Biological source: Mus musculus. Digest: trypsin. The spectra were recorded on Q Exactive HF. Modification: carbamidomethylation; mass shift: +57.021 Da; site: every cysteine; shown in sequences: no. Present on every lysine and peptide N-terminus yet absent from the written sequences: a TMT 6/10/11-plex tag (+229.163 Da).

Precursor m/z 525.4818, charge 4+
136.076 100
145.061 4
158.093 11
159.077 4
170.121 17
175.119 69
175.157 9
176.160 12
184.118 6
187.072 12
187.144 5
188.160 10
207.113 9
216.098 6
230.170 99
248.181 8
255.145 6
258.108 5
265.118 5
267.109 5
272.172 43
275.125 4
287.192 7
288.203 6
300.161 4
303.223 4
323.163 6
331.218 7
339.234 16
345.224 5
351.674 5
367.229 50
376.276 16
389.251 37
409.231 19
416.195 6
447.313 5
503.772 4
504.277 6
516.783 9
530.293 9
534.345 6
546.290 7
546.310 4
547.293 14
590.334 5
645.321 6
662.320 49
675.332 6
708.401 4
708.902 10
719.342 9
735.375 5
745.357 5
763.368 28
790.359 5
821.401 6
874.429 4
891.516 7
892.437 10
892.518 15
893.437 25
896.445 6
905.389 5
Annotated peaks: y1 +R = 175.119, y2 +P = 272.172, y3 +H = 409.231, y4 +H = 546.290, y5 +E = 675.332, y6 +D = 790.359, y7 +D = 905.389, b1 +H = 367.229, b1²⁺ = 184.118, b2 +Y = 530.293, b3 +N(deam) = 645.321, b3²⁺ = 323.163, b4²⁺ +G = 351.674, b5²⁺ +E = 416.195, y1-NH3 = 158.093, y2-NH3 = 255.145, a1 = 339.234, internal GE-CO = 159.077, internal GE = 187.072, internal GEA = 258.108, internal EH = 267.109, internal HH = 275.125, immonium Y = 136.076, cleaved tag = 230.170
First choice: HYN(deam)GEAYEDDEHHPR, 0.99
Modified residues: deamidation on N3
Molecular formula: C87[13C]4H124N25[15N]O32
Error: +0.1 ppm
Bonds covered: 12 of 14
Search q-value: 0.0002
Protein match: DnaJ homolog subfamily A member 1 (Dnaja1, P63037)
Location: 375-389
Stretches of unproven order: A6-E8